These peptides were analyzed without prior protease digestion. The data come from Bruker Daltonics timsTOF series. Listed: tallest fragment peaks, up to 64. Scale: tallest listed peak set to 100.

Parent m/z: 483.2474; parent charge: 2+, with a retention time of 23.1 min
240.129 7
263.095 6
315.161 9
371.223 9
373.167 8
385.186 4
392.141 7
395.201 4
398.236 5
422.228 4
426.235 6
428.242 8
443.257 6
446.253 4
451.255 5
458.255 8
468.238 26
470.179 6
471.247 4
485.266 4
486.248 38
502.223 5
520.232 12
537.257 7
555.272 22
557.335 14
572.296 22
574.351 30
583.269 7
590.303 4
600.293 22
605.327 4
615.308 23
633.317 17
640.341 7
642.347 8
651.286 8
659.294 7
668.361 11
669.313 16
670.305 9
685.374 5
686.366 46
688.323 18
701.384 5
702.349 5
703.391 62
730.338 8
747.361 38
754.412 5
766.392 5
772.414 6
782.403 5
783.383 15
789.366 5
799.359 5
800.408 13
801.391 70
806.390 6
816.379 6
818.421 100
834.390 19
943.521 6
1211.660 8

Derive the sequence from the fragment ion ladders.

The precursor at m/z 483.2474 with charge 2+ has a neutral mass of 964.480 Da.

The y ladder begins at 19.018 (water plus a proton) and is read from the C-terminus:
y? 446.253: +427.235 = a stretch that the mass alone does not identify
y? 574.351: +128.098 = K
y? 703.391: +129.040 = E
y? 818.421: +115.030 = D
Last y ion to whole peptide (MH+): 147.07 = F

b ladder from the N-terminus, baseline proton = 1.007:
b2 263.095: +262.088 = a gap, perhaps D + F, or M + M
b3 392.141: +129.046 = E
b4 520.232: +128.091 = K
b5 633.317: +113.085 = L/I
b6 747.361: +114.044 = N
b7 834.390: +87.029 = S
Last b ion to whole peptide (MH+, less water): 113.09 = L/I

Record: peptide FDEKLNSL, matched; mass 964.487 Da, calculated. The masses do not tell L from I, so that choice is not read from the ladders.

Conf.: very high
Peak annotations:
- 818.421: y7+
- 801.391: y7-NH3+
- 703.391: y6+
- 686.366: y6-NH3+
- 486.248: int(DEKL)
- 747.361: b6+
- 574.351: y5+
- 615.308: b5-H2O+
- 834.390: b7+
- 633.317: b5+
- 800.408: y7-H2O+
- 520.232: b4+
- 315.161: y3-H2O+
- 371.223: int(EKL)
- 428.242: y4-H2O+
- 730.338: b6-NH3+
- 373.167: int(DEK)
- 392.141: b3+
- 263.095: b2+
- 443.257: int(KLNS)
- 806.390: a7+
- 816.379: b7-H2O+
- 685.374: y6-H2O+
- 502.223: b4-H2O+
- 446.253: y4+
- 485.266: int(EKLN)
- 605.327: a5+